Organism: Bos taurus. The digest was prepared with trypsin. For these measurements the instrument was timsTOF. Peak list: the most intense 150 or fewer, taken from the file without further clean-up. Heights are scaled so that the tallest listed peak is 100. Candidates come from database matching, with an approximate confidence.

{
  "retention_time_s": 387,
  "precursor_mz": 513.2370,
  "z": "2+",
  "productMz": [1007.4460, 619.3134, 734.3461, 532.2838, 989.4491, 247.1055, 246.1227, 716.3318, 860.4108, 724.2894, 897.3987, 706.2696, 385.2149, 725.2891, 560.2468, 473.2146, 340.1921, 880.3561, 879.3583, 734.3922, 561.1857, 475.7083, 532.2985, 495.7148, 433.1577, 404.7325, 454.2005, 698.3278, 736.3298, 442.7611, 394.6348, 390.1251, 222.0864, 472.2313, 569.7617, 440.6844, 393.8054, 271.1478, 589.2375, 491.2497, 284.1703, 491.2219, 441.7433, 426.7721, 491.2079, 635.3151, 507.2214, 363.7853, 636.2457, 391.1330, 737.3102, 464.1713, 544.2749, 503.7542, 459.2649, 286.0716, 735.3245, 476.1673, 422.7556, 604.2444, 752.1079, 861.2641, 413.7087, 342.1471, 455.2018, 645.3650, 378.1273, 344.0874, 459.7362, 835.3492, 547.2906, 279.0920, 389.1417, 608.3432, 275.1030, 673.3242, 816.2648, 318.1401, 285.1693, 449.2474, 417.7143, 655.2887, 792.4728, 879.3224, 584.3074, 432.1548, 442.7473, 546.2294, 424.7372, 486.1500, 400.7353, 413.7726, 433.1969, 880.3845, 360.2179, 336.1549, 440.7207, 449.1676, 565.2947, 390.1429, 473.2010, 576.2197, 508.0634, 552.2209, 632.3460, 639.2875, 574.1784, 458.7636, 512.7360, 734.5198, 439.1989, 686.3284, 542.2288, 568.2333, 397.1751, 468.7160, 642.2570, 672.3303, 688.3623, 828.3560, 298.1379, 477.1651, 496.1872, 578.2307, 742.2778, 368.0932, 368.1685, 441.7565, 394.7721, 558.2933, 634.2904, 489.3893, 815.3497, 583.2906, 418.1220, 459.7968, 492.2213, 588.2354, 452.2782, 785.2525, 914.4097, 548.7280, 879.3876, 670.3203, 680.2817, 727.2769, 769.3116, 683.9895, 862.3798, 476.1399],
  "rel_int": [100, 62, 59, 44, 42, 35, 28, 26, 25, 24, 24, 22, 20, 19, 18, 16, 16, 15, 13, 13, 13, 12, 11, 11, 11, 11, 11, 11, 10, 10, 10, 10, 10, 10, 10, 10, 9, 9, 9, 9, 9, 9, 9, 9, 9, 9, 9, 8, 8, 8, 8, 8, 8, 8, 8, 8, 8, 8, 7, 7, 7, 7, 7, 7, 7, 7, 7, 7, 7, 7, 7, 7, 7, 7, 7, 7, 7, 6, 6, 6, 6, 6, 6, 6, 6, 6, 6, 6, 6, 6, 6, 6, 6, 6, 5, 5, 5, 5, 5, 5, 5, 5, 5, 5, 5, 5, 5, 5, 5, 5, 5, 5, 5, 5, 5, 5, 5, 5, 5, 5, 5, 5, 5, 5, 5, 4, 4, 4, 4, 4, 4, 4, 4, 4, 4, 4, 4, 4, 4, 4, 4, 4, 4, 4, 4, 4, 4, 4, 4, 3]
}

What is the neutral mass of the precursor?
From (m/z − 1.00728) × 2 we get 1024.459 Da.

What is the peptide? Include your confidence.
QYDSFTHK, probability 99%

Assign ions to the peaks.
mz,ion
284.1703,y2
385.2149,y3
532.2838,y4
619.3134,y5
734.3461,y6
897.3987,y7
879.3583,b7
716.3318,y6-H2O
879.3876,y7-H2O
880.3845,y7-NH3
440.6844,y7-NH3++
275.1030,b2-NH3
389.1417,b3-H2O
390.1251,b3-NH3
476.1673,b4-H2O
724.2894,b6-H2O
318.1401,int. SFT-H2O
336.1549,int. SFT
725.2891,b6-H2O M+1
880.3561,b7 M+1

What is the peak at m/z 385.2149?
m/z 385.2149 corresponds to y3, i.e. the last 3 residues (THK), charge 1+.

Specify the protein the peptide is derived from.
Transmembrane emp24 protein transport domain containing 3 (TMED3, A2VDW4), residues 85 to 92.

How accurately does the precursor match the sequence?
Calculated m/z: 513.2380; error: -1.9 ppm.